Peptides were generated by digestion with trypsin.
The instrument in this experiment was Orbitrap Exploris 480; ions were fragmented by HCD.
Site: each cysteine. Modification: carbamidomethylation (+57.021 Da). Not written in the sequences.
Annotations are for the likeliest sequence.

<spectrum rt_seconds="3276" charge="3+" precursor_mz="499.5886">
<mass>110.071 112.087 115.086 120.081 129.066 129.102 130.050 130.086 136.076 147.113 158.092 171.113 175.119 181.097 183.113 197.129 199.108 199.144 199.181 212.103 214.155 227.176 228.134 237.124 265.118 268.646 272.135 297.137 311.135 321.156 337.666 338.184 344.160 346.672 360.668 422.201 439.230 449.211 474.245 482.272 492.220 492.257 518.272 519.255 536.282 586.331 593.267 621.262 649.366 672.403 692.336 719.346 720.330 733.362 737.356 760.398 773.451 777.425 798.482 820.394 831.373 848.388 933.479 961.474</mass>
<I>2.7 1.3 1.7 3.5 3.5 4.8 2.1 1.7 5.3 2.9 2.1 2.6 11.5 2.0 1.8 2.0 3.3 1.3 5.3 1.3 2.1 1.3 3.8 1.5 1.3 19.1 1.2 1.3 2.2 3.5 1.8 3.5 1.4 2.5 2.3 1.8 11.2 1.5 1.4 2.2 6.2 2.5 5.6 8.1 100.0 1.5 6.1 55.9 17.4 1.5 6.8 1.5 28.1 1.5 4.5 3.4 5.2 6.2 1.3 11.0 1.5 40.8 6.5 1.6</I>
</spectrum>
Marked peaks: 175.12 y1 +R, 338.18 y2 +Y, 439.23 y3 +T, 536.28 y4 +P, 268.65 y4++, 649.37 y5 +I, 777.43 y6 +Q, 272.14 b2 +DR, 492.22 b4 +GY, 621.26 b5 +E, 311.14 b5++, 720.33 b6 +V, 360.67 b6++, 848.39 b7 +Q, 961.47 b8 +I, 158.09 y1-NH3, 321.16 y2-NH3, 422.20 y3-NH3, 518.27 y4-H2O, 519.26 y4-NH3, 760.40 y6-NH3, 593.27 a5, 692.34 a6, 820.39 a7, 933.48 a8, 171.11 PT-CO internal, 181.10 PT-H2O internal, 199.11 PT internal, 228.13 VQ internal, 237.12 TY-CO internal, 265.12 TY internal, 112.09 immonium R-NH3, 136.08 immonium Y
Match: DRGYEVQIPTYR, 0.99
Elemental formula: C66H101N19O21; Mass error: +1.4 ppm; Bonds covered: 9 of 11; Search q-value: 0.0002; Precursor neutral mass: 1495.744 Da; Residues the ladder does not order: D1-R2, G3-Y4